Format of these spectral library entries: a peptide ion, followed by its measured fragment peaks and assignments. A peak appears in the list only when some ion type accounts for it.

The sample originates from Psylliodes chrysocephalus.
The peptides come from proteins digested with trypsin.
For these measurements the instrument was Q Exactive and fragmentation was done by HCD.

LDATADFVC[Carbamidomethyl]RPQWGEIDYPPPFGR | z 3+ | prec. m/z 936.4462
201.1234 15 a2
229.1185 56 b2
270.1090 9 internal DAT-H2O
288.1187 11 internal DAT
300.1551 28 b3
335.6873 28 y6^2
359.1541 9 internal DATA
383.1928 21 b4-H2O
401.2048 13 b4
454.2319 10 b5-H2O
476.2608 11 y4
573.3148 24 y5
587.2720 11 b6
653.3337 9 y6-NH3
670.3682 100 y6
833.4300 71 y7
907.9532 19 y15^2
948.4562 32 y8
987.9674 49 b17^2
1037.5011 49 y17^2
1061.5454 17 y9
1111.0414 49 y18^2
1149.5353 16 b10
1168.5555 73 y19^2
1204.0737 67 y20^2
1247.6044 20 y11
1254.5997 46 y21^2
1290.1064 19 y22^2
1347.6346 16 y23^2
1374.6295 9 b12
How sure: near certain

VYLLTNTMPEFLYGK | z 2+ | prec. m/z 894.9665
129.1025 6 y1-H2O
136.0757 24 imm. Y
147.1127 4 y1
186.1236 2 y2-H2O
199.1804 9 internal LL-CO
204.1343 15 y2
215.1391 4 internal LT
216.0976 5 internal TN
227.1025 4 internal PE
227.1754 8 internal LL
235.1440 48 a2
249.1596 5 internal YL-CO
263.1390 100 b2
277.1545 10 internal YL
299.1358 3 internal TNT-H2O
310.2115 3 internal LLT-H2O
317.1458 4 internal TNT
328.2245 3 internal LLT
367.1974 19 y3
374.1708 8 internal PEF
376.2230 50 b3
390.2409 3 internal YLL
461.3137 2 a4
480.2817 11 y4
487.2555 8 internal PEFL
489.3083 6 b4
572.3450 4 b5-H2O
627.3512 10 y5
650.3195 6 internal PEFLY
754.8972 2 y13-H2O^2
755.3989 3 y13-H2O^2 iso1
787.4388 3 b7-H2O
805.4382 2 b7
835.4336 2 y7-H2O
853.4459 59 y7
984.4861 17 y8
1067.5308 2 y9-H2O
1085.5305 13 y9
1181.5645 2 y10-H2O
1199.5781 17 y10
1282.6122 4 y11-H2O
1283.6045 7 y11-NH3
1300.6254 33 y11
1395.7012 3 y12-H2O
1396.6843 4 y12-NH3
1413.7091 14 y12
1526.7894 5 y13
How sure: near certain